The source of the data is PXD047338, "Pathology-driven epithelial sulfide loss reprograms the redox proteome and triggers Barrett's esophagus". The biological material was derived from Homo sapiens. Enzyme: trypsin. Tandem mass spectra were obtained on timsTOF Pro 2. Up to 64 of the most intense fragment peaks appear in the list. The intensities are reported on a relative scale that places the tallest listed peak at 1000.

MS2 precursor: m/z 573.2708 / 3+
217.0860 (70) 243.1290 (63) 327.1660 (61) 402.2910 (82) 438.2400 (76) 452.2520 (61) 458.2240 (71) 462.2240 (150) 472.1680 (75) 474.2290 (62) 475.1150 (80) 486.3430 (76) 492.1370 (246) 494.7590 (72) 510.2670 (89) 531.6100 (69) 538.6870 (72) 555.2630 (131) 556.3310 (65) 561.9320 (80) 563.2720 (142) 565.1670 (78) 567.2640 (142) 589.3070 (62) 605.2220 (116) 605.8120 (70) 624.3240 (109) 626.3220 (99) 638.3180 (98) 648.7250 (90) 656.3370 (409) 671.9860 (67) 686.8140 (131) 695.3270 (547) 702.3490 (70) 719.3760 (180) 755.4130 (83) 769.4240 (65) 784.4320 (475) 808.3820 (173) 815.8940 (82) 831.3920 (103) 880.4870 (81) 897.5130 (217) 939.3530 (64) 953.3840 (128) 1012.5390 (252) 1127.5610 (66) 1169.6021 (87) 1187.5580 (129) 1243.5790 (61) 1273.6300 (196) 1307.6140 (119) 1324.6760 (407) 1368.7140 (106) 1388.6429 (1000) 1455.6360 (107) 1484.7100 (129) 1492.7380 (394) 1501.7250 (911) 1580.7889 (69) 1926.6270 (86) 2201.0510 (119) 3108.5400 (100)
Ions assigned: 217.0860 is b2+ | 438.2400 is y3+ | 492.1370 is int(DM(+15.99)ND) | 510.2670 is int(KAFY) | 567.2640 is b10++ | 656.3370 is y5+ | 784.4320 is y6+ | 815.8940 is y13++ | 880.4870 is y7-NH3+ | 897.5130 is y7+ | 1012.5390 is y8+ | 1273.6300 is y10+ | 1388.6429 is y11+ | 1484.7100 is y12-NH3+ | 1501.7250 is y12+
Likeliest peptide: SEIDM(+15.99)NDIKAFYQK (confidence 0.99)
PTMs: oxidation on M5; Molecular formula: C75H116N18O26S; Calculated mass: 1716.8029 Da; Mass error: -7.2 ppm; Cleavages seen: 10 of 13; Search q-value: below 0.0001; From protein: Annexin A1 (ANXA1, P04083); Precursor neutral mass: 1716.791 Da